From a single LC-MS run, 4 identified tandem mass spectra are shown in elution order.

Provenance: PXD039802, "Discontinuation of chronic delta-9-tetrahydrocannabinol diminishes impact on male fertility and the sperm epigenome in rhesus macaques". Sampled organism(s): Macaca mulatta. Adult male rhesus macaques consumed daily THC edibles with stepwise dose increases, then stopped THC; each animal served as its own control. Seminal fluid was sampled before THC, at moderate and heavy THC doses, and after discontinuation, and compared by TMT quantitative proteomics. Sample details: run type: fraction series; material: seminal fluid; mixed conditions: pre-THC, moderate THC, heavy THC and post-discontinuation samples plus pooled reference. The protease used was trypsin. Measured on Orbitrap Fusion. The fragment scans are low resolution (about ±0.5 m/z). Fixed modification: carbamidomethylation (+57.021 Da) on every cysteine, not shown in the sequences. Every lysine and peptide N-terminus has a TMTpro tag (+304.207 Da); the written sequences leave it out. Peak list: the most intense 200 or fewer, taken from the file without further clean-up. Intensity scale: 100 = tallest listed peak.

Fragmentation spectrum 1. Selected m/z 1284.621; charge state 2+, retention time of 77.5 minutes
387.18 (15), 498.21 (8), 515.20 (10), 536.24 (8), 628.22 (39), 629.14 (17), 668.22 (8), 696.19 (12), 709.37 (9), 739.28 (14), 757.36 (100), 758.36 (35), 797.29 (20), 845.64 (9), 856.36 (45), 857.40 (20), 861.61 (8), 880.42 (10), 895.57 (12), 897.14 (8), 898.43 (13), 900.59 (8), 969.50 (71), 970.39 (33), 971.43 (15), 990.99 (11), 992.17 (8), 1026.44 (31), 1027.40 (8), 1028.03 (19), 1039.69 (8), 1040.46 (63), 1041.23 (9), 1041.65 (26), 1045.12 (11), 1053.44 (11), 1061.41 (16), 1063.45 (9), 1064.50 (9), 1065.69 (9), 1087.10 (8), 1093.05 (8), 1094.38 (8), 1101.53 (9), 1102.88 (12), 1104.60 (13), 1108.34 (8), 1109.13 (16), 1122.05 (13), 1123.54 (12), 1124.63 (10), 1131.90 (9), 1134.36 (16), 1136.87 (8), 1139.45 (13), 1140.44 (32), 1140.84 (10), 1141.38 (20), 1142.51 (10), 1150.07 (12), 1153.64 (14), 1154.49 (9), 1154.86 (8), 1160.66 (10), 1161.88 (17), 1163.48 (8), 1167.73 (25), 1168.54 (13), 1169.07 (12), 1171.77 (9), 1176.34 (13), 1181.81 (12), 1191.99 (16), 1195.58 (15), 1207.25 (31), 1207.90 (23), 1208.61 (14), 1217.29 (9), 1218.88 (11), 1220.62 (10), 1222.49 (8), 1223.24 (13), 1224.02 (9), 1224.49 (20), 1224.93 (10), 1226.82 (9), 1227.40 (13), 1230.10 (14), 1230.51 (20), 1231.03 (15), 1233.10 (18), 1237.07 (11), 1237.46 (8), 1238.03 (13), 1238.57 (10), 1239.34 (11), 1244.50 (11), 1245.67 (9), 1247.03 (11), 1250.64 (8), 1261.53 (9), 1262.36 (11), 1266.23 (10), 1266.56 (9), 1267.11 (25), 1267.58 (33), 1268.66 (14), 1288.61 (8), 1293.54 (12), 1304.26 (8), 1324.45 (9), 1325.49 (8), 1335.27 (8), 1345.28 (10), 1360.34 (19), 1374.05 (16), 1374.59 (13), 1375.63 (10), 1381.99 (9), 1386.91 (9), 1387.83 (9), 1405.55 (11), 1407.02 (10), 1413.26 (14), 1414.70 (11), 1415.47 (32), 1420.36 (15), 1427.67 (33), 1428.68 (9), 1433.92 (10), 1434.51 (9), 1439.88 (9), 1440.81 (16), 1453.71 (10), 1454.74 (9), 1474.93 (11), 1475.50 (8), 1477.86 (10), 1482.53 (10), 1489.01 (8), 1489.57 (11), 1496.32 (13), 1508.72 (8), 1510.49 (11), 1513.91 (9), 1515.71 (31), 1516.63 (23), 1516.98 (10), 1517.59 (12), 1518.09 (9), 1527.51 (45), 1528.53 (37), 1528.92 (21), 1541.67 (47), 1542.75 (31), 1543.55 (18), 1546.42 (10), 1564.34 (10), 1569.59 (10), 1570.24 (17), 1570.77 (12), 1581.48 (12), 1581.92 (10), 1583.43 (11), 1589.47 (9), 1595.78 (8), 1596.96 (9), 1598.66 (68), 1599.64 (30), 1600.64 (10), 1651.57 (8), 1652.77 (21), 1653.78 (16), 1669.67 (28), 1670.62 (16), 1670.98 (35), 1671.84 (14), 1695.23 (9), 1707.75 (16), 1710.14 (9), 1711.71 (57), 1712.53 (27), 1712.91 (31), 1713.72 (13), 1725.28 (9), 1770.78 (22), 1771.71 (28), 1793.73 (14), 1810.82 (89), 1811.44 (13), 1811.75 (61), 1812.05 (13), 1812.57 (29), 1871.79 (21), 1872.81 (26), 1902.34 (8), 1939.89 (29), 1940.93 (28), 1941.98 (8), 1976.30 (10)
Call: ACCTTQNCNLALVELQPDR with an M+1 precursor
Confidence: almost certain
PTMs: only the fixed ones
Share of listed intensity explained: 42%
Cleavages seen: 15 of 18
Source protein: Kunitz-type protease inhibitor 1 (SPINT1, A0A5F8AJH6)
Residues whose order the peaks leave open: A1-C2, P17-R19
Fragment assignments:
ion	m/z
y3	387.18
y4	515.20
y5	628.22
y6	757.36
y7	856.36
y8	969.50
y9	1040.46
y10	1153.64
y11	1267.58
y12	1427.67
y13	1541.67
y14	1669.67
y15	1770.78
y16	1871.79
b2	536.24
b3	696.19
b4	797.29
b5	898.43
b6	1026.44
b7	1140.44
b10	1527.51
b11	1598.66
b12	1711.71
b13	1810.82
b14	1939.89
y4-NH3	498.21
y6-H2O	739.28
y11-NH3	1250.64
y14-NH3	1652.77
b5-H2O	880.42
b13-NH3	1793.73
a3	668.22
y5 13C	629.14
y6 13C	758.36
y7 13C	857.40
y8 13C	970.39
b6 13C	1027.40
y10 13C	1154.49
y11 13C	1268.66
y12 13C	1428.68
b10 13C	1528.53
y13 13C	1542.75
b11 13C	1599.64
y14-NH3 13C	1653.78
y14 13C	1670.62
b12 13C	1712.53
y15 13C	1771.71
y16 13C	1872.81
b14 13C	1940.93

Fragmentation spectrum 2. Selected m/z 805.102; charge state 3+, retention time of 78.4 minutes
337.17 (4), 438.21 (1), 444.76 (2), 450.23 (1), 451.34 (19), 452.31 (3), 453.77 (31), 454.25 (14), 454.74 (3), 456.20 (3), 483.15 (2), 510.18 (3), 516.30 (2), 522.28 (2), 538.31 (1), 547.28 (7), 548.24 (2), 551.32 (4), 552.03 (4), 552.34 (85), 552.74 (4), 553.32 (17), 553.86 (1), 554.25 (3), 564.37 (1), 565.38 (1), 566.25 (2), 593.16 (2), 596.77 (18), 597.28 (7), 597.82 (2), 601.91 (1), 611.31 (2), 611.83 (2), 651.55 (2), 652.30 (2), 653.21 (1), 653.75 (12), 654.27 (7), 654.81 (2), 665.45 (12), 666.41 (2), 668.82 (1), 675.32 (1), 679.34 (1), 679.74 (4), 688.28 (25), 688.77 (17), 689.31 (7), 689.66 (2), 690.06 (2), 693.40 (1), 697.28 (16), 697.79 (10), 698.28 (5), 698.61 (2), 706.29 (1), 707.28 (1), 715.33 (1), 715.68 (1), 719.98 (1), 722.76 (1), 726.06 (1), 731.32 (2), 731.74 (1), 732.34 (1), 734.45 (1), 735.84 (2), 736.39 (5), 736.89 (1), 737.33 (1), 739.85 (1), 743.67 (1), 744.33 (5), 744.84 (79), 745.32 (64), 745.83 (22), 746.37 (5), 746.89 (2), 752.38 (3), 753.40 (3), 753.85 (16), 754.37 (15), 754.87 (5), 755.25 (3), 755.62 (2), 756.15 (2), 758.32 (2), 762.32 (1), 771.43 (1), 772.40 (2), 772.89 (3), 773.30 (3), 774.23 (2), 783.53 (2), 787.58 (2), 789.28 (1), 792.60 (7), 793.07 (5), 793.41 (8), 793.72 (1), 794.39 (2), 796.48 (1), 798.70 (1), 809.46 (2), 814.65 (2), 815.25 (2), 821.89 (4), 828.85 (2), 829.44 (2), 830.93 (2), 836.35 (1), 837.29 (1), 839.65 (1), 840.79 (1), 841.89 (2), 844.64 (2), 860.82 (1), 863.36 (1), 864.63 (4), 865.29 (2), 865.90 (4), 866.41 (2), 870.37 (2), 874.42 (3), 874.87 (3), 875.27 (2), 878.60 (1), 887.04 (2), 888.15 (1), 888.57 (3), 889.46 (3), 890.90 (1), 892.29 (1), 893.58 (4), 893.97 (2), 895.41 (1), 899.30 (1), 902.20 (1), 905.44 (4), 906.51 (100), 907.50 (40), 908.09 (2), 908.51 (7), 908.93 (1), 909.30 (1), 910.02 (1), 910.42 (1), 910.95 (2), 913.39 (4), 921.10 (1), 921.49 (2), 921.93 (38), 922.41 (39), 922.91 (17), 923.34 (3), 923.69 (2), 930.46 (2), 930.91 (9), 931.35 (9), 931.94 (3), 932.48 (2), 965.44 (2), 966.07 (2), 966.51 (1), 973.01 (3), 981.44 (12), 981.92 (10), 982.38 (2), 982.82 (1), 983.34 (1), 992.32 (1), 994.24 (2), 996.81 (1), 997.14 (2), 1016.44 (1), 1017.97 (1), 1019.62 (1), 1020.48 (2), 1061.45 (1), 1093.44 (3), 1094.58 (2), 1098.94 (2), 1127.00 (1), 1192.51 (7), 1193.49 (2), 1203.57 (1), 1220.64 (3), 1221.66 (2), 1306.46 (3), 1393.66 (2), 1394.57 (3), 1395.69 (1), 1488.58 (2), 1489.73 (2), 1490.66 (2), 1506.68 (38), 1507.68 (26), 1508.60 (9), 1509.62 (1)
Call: EICEEQVNSLPGSITK with an M+1 precursor
Confidence: highly likely
PTMs: only the fixed ones
Share of listed intensity explained: 51%
Cleavages seen: 12 of 15
Residues whose order the peaks leave open: E1-I2, C3-E5
Fragment assignments:
ion	m/z
y1	451.34
y2	552.34
y3	665.45
y4	752.38
y5	809.46
y6	906.51
y6++	453.77
y9	1220.64
b2	547.28
b5	965.44
b6	1093.44
b7	1192.51
b7++	596.77
b8++	653.75
b9++	697.28
b10	1506.68
b10++	753.85
b12++	830.93
b13++	874.42
b14++	931.35
y6-H2O	888.57
y6-NH3	889.46
b9-H2O++	688.28
b10-H2O++	744.84
b14-H2O++	922.41
y1 13C	452.31
b2 13C	548.24
y3 13C	666.41
y6 13C	907.50
b6 13C	1094.58
b7 13C	1193.49
y9 13C	1221.66
b10 13C	1507.68

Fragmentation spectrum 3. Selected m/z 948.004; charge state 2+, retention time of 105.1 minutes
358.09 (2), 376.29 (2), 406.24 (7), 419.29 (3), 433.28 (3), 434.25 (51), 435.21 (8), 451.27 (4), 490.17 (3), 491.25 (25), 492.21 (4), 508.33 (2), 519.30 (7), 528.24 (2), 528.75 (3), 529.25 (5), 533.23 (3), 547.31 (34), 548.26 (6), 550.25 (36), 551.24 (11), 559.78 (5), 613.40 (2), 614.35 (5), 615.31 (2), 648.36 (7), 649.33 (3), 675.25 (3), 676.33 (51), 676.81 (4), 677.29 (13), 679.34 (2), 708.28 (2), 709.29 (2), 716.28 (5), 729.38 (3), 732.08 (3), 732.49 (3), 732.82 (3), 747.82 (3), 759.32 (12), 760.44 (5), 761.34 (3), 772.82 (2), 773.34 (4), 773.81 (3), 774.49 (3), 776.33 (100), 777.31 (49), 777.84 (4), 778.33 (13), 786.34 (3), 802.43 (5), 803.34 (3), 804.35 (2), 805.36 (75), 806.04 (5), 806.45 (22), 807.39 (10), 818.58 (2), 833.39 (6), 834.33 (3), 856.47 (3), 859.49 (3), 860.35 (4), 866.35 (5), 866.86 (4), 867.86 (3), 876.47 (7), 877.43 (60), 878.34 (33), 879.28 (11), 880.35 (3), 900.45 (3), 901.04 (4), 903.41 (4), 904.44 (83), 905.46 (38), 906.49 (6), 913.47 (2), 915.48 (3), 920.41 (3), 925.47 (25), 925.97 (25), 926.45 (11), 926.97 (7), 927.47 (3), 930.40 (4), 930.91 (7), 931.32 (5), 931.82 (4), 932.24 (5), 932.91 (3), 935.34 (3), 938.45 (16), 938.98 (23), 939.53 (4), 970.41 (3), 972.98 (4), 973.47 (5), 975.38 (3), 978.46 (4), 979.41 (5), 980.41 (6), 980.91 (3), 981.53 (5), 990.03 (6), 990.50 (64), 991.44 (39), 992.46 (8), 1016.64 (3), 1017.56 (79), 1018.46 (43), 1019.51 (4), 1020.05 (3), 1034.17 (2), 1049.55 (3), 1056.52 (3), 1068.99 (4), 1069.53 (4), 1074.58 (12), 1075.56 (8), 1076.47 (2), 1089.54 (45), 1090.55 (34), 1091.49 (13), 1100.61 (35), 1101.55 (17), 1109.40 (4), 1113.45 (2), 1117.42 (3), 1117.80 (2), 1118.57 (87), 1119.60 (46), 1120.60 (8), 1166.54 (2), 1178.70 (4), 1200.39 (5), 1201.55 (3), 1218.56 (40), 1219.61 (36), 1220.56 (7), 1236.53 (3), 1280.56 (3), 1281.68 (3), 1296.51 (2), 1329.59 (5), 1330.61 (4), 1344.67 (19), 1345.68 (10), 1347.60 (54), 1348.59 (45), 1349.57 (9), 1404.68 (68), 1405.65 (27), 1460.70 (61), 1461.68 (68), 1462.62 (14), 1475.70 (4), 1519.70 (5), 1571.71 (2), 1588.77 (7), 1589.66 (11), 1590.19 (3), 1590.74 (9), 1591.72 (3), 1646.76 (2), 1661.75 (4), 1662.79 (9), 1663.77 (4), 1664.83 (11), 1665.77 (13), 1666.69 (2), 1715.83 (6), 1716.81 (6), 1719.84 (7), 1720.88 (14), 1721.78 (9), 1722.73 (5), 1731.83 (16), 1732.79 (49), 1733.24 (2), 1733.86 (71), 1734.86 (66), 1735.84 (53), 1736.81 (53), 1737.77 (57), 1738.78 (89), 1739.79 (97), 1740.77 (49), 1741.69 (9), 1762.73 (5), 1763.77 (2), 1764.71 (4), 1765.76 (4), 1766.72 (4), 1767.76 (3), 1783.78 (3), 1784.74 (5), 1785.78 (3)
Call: EIEEVLTPEMLMR with an M+1 precursor
Confidence: almost certain
PTMs: only the fixed ones
Share of listed intensity explained: 52%
Cleavages seen: 12 of 12
Residues whose order the peaks leave open: none
Fragment assignments:
ion	m/z
y3	419.29
y4	550.25
y5	679.34
y6	776.33
y7	877.43
y8	990.50
y9	1089.54
y10	1218.56
y11	1347.60
y12	1460.70
b1	434.25
b2	547.31
b3	676.33
b4	805.36
b5	904.44
b6	1017.56
b7	1118.57
b9	1344.67
b10	1475.70
b11	1588.77
b12	1719.84
y4-NH3	533.23
y6-NH3	759.32
y7-NH3	860.35
y8-NH3	973.47
y11-H2O	1329.59
b2-H2O	529.25
b7-H2O	1100.61
a1	406.24
a2	519.30
a3	648.36
a5	876.47
precursor-H2O++	938.45
b1 13C	435.21
b2 13C	548.26
y4 13C	551.24
y6-NH3 13C	760.44
y6 13C	777.31
y7 13C	878.34
b5 13C	905.46
y8 13C	991.44
b6 13C	1018.46
y9 13C	1090.55
b7-H2O 13C	1101.55
b7 13C	1119.60
y10 13C	1219.61
b9 13C	1345.68
y11 13C	1348.59
y12 13C	1461.68

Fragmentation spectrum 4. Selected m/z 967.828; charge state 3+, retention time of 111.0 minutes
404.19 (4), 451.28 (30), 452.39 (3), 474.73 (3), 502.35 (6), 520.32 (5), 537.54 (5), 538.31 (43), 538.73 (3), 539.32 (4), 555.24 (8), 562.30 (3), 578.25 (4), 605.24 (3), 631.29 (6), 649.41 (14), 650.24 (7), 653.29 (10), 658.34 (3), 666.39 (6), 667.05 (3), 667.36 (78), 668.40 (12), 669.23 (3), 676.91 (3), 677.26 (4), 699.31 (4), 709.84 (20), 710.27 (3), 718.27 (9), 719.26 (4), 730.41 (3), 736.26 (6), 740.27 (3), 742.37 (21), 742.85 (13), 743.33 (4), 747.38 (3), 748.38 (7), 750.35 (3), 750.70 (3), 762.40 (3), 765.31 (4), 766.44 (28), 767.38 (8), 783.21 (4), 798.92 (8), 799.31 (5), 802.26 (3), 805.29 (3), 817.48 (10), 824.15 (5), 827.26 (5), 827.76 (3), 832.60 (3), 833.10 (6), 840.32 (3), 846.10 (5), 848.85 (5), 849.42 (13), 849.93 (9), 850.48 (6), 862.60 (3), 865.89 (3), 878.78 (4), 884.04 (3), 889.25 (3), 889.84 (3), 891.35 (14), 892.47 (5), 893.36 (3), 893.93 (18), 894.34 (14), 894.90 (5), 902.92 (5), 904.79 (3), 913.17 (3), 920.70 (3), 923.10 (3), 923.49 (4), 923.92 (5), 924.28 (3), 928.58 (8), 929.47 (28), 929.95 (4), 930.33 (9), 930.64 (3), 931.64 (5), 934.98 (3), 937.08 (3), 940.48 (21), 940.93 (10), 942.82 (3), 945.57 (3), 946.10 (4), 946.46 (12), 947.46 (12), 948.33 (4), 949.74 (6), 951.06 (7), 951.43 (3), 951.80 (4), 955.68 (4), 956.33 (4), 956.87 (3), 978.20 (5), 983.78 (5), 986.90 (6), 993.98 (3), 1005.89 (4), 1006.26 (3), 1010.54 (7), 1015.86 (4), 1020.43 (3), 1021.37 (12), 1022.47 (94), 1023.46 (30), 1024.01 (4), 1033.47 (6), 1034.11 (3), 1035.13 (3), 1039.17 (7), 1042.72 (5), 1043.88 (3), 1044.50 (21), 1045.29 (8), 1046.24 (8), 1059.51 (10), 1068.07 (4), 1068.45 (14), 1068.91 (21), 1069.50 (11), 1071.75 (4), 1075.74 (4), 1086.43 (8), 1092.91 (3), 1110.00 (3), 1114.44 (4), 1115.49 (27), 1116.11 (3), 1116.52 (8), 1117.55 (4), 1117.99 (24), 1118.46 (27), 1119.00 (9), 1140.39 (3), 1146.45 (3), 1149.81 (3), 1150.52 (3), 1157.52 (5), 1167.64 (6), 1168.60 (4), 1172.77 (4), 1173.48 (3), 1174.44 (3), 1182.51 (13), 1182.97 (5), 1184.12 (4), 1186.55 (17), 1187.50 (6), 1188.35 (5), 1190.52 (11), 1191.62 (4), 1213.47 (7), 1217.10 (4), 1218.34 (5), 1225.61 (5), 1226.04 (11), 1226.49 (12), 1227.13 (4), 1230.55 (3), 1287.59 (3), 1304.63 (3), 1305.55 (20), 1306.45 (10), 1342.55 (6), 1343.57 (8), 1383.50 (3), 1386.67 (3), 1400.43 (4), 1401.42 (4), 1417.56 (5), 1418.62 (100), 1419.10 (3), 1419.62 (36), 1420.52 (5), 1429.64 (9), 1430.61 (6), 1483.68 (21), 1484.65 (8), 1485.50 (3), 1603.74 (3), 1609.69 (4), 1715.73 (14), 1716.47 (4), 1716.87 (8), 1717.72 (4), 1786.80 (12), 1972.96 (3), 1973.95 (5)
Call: VENDEMPADLPSLAADYVESK
Confidence: almost certain
PTMs: only the fixed ones
Share of listed intensity explained: 52%
Cleavages seen: 16 of 20
Residues whose order the peaks leave open: E2-D4, P7-A8, S12-L13
Fragment assignments:
ion	m/z
y1	451.28
y2	538.31
y3	667.36
y4	766.44
y5	929.47
y6	1044.50
y7	1115.49
y8	1186.55
y10	1386.67
y11	1483.68
y11++	742.37
y12++	798.92
y15++	940.48
b1	404.19
b4	762.40
b5	891.35
b6	1022.47
b8	1190.52
b9	1305.55
b9++	653.29
b10	1418.62
b10++	709.84
b13	1715.73
b14	1786.80
b14++	893.93
b16	1972.96
b17++	1068.91
b18++	1118.46
b19++	1182.51
b20++	1226.49
y2-H2O	520.32
y3-H2O	649.41
y4-H2O	748.38
b13-H2O++	849.42
b17-H2O++	1059.51
y1 13C	452.39
y3-H2O 13C	650.24
y3 13C	668.40
y4 13C	767.38
b5 13C	892.47
b6 13C	1023.46
y8 13C	1187.50
b8 13C	1191.62
b9 13C	1306.45
y11 13C	1484.65